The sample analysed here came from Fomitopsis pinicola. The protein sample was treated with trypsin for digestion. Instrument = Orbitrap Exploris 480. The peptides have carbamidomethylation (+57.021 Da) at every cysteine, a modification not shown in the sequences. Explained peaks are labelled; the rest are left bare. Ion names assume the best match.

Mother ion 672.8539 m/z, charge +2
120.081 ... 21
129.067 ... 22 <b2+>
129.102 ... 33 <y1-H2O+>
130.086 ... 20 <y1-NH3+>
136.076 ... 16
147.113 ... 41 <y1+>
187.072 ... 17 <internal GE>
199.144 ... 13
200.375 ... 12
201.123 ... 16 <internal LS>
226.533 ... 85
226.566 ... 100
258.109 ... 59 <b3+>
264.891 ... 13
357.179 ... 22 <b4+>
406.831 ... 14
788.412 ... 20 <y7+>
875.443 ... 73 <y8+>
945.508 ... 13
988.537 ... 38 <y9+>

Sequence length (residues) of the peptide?
A total of 13 residues.

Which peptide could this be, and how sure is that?
#1 AGEVLSEVNDAIK	confident

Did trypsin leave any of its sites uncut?
None were missed.

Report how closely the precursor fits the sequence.
With a calculated m/z of 672.8539, the error comes to 0.0 ppm.